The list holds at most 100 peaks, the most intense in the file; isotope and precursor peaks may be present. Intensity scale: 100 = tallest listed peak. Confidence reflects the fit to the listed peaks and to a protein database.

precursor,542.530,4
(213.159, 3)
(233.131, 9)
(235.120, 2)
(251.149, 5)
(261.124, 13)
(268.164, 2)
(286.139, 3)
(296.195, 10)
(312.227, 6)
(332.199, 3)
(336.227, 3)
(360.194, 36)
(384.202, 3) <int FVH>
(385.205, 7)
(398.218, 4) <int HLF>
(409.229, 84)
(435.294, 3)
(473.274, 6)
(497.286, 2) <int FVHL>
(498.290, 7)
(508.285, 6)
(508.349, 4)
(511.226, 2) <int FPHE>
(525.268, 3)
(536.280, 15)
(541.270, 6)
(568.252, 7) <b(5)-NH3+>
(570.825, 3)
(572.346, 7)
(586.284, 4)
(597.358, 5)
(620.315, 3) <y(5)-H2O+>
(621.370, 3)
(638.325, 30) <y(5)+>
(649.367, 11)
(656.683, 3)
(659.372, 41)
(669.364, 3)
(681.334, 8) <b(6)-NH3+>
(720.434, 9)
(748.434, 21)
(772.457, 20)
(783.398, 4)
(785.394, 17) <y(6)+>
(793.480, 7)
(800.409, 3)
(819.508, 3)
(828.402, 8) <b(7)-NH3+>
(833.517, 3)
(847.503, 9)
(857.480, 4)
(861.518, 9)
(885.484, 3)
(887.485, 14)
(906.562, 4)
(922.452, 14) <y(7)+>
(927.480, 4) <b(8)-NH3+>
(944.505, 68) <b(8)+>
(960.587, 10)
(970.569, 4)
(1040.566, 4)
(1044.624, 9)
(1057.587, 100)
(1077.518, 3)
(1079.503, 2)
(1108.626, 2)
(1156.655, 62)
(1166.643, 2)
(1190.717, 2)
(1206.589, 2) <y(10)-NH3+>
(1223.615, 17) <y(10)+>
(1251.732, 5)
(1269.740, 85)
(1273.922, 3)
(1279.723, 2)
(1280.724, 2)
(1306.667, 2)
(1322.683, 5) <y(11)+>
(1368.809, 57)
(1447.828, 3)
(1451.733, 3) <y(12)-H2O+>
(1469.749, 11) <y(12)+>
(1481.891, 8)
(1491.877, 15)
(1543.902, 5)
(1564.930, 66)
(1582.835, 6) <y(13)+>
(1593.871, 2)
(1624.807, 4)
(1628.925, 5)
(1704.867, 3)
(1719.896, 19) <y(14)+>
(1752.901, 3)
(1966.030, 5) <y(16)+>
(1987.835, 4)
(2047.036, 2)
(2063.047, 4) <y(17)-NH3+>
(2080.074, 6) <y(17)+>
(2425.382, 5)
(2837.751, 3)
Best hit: SNFVHLFVSTLHFPHEQK (confidence 99%)
Molecular formula: C102H147N27O26 | Intensity explained: 21% | Cleavages seen: 10 of 17 | Source protein: Torsin-1B (Tor1b, Q9ER41) | Location: 133-150 | Residues the ladder does not order: F3-V4, S9-L11, P14-K18

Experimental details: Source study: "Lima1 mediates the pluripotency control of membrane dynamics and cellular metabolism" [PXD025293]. The sample was taken from Mus musculus. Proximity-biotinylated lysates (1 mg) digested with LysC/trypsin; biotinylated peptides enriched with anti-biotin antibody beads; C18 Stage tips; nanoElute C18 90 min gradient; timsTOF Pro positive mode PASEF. The proteins underwent trypsin digestion. The measurements were made on timsTOF Pro. The peak lists were processed by MaxQuant, which moves fragments of known charge to their 1+ m/z.